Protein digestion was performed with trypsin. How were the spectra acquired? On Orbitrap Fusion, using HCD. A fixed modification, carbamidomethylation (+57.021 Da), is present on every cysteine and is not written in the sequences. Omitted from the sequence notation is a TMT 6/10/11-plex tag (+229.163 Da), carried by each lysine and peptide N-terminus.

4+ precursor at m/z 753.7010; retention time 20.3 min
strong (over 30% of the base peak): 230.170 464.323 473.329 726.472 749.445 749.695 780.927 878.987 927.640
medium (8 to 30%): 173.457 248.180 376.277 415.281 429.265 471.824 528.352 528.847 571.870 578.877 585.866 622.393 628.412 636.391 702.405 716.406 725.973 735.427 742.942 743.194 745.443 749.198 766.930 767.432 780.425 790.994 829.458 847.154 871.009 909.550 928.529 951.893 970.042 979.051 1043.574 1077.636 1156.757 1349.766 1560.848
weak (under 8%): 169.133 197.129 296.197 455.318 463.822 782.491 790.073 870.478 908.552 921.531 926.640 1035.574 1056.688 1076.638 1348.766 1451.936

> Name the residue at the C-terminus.
Lysine (K).

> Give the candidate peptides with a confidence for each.
* IKELNNTCEPVVTQPKPK	99%

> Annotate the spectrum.
y(1) 376.277, y(2) 473.329, y(4) 927.640, y(4)++ 464.323, y(5)++ 528.352, y(6) 1156.757, y(6)++ 578.877, y(7)++ 628.412, y(9) 1451.936, y(9)++ 726.472, y(10)++ 790.994, y(11)++ 871.009, y(12)++ 921.531, y(14)++ 1035.574, b(3)++ 415.281, b(4)++ 471.824, b(5) 1056.688, b(5)++ 528.847, b(6)++ 585.866, b(7)++ 636.391, b(8)++ 716.406, b(9) 1560.848, b(9)++ 780.927, b(10)++ 829.458, b(11)++ 878.987, b(12)++ 928.529, b(13)++ 979.051, b(16)+++ 847.154, y(2)-H2O 455.318, b(11)-NH3++ 870.478, b(13)-H2O++ 970.042, p-H2O++++ 749.198, p-NH3++++ 749.445, int(PV-CO) 169.133, int(PV) 197.129, int(PVV) 296.197, whole tag 230.170, p-NH3++++ iso1 749.695

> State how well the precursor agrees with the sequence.
Calc. m/z 753.6988, error +2.9 ppm.

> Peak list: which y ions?
y1, y2, y4, y5, y6, y7, y9, y10, y11, y12 and y14.